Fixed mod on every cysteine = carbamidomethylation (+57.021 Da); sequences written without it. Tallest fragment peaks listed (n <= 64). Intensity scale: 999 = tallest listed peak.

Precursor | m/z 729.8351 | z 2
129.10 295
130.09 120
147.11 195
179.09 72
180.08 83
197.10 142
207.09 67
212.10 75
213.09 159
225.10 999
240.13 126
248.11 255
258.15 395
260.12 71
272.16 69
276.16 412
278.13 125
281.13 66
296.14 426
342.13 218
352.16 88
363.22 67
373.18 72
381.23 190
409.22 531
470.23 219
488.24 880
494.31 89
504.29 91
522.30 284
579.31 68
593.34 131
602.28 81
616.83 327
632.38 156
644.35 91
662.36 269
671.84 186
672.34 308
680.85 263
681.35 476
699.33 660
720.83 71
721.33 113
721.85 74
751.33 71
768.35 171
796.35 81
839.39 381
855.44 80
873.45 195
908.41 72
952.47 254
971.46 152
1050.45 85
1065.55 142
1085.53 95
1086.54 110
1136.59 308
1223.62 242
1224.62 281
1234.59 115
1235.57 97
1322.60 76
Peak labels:
- y1, 147.11
- y2, 276.16
- y4, 488.24
- y5, 602.28
- y6, 699.33
- y9, 1050.45
- b2, 225.10
- b3, 296.14
- b4, 409.22
- b5, 522.30
- b6, 593.34
- y1-H2O, 129.10
- y1-NH3, 130.09
- y2-H2O, 258.15
- y4-H2O, 470.23
- y7-H3PO4, 768.35
- y9-H3PO4, 952.47
- y10-H3PO4, 1065.55
- y11-H3PO4, 1136.59
- y12-H3PO4, 1223.62
- b2-H2O, 207.09
- b3-H2O, 278.13
- b5-H2O, 504.29
- b7-H3PO4, 662.36
- b8-H2O, 839.39
- b9-H3PO4, 873.45
- b11-H3PO4, 1085.53
- a2, 197.10
- a4, 381.23
- a5, 494.31
- parent-H3PO4 2+, 680.85
- parent-H2O 2+, 720.83
- int. PN, 212.10
- int. PD, 213.09
- int. SAI, 272.16
- int. PDE, 342.13
- parent-H2O 2+ isotope, 721.33
- b11-H3PO4 isotope, 1086.54
- y12-H3PO4 isotope, 1224.62
Top candidate: HSAILAS[+79.9663]PNPDEK
Assignment confidence: very high, 99%
PTMs: phosphorylation on S7; Formula: C59H96N17O24P; Theoretical neutral mass: 1457.6552 Da; Precursor mass error: +0.3 ppm; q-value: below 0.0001; From protein: Syntaxin-1A (Stx1a, O35526); Protein's organism: Mus musculus; Neutral mass: 1457.656 Da; Residues the ladder does not order: H1-S2, P10-D11

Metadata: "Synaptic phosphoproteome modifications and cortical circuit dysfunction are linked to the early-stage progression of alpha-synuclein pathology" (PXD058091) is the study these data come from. Biological source: Mus musculus. Cortex homogenized in ammonium bicarbonate with inhibitors, acetone precipitated, reduced/alkylated (iodoethanol), barocycler trypsin digestion, C18 desalting, PolyMAC phosphopeptide enrichment; nanoLC C18 160-min gradient, Orbitrap Fusion Lumos DDA HCD. Recorded for this sample: strain: C57; material: sensorimotor cortex homogenate; treatment: alpha-synuclein preformed fibrils; time: 3 months post-injection; extract: phosphopeptide enrichment (PolyMAC). Digestion enzyme: trypsin. Acquisition: HCD on Orbitrap Fusion Lumos.